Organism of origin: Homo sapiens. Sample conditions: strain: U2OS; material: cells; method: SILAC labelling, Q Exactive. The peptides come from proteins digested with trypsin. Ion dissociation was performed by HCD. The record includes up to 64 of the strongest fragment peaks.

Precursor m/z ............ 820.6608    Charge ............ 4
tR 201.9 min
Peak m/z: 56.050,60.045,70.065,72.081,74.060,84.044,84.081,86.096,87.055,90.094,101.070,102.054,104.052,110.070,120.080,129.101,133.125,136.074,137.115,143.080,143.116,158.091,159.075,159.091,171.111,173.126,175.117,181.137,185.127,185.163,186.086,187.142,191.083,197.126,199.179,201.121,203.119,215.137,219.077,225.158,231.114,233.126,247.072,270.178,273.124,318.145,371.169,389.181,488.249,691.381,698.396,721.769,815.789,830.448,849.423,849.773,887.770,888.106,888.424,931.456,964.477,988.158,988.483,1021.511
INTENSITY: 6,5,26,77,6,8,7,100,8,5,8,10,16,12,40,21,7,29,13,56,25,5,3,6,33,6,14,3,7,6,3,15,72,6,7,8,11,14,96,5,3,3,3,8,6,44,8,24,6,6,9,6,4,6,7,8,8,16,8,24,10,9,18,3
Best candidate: SMVAVMDSDTTGKLGFEEFKYLWNNIKR [0.90]
Modified residues: none
Molecular formula: C147H227N37O44S2
Calculated monoisotopic mass: 3278.6104 Da
Error: +1.1 ppm
Backbone bonds with an ion: 9 of 27
From protein: Calpain small subunit 1 (CAPNS1, P04632)
Observed mass: 3278.614 Da
Peak annotations: a1 60.045, immonium V 72.081, immonium T 74.060, immonium E-H2O 84.044, immonium K-NH3 84.081, immonium L/I 86.096, immonium N 87.055, immonium E 102.054, immonium M 104.052, immonium F 120.080, immonium Y 136.074, internal VA-CO 143.116, y1-NH3 158.091, internal TG 159.075, immonium W 159.091, internal VA 171.111, y1 175.117, a2 191.083, internal MV-CO 203.119, b2 219.077, internal MV 231.114, internal MD 247.072, internal VAV 270.178, b3 318.145, b4-H2O 371.169, b4 389.181, b5 488.249, y10 2+ 691.381, y6 830.448, y21 3+ 849.423, y22 3+ 887.770, y22 3+ isotope 888.106, y23 3+ 931.456, y24 3+ 964.477, y25 3+ 988.158